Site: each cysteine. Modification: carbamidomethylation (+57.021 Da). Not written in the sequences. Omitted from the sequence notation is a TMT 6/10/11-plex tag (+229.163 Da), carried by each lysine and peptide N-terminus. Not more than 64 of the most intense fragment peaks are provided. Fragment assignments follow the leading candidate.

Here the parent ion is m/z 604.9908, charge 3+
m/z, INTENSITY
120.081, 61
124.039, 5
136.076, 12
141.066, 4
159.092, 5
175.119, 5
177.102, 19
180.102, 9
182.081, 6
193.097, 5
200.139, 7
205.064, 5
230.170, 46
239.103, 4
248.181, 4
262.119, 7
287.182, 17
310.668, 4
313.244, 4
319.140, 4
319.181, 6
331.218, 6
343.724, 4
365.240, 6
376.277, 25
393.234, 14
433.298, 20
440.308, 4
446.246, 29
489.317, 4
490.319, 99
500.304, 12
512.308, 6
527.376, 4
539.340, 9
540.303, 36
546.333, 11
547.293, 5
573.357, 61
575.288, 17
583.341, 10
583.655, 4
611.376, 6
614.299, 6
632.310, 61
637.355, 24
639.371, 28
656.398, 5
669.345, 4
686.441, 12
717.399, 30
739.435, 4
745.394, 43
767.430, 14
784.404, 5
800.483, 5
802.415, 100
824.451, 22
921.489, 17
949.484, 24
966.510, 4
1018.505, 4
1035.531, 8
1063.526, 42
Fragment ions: 802.415 -> b6, 490.319 -> y3, 573.357 -> y4-CH4SO, 120.081 -> imm(F), 632.310 -> b4, 230.170 -> cleaved tag, 745.394 -> b5, 1063.526 -> b8, 717.399 -> a5, 446.246 -> b2, 376.277 -> y1, 949.484 -> b7, 637.355 -> y4, 433.298 -> y2, 575.288 -> b3, 921.489 -> a7, 287.182 -> y4-CH4SO^2, 686.441 -> y5-CH4SO, 1035.531 -> a8, 262.119 -> internal-FN, 319.181 -> y4^2, 331.218 -> b1, 614.299 -> b4-H2O, 205.064 -> internal-M[Oxidation]G, 800.483 -> y6-CH4SO, 547.293 -> a3, 784.404 -> b6-H2O, 583.655 -> precursor-CH4SO^3, 310.668 -> y4-NH3^2, 319.140 -> internal-GFN
Candidate sequences:
1) TDEGLGFNIM[Oxidation]GGK, 0.99
Chemical formula: C73[13C]8H131N17[15N]2O25S | Theoretical neutral mass: 1811.9493 Da | Error: +0.7 ppm | Share of listed intensity explained: 73% | Bond coverage: 12 of 12 | Protein match: Protein lin-7 homolog B (Lin7b, Q9Z252) | Neutral mass: 1811.951 Da | Residues the ladder does not order: none

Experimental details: The sample was sourced from Rattus norvegicus. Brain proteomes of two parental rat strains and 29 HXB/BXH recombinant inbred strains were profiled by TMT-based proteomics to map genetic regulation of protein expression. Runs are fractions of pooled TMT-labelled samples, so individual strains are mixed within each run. Sample details: material: whole brain. The protease used was trypsin. The fragmentation method was HCD, and the measurements were made on Orbitrap Fusion.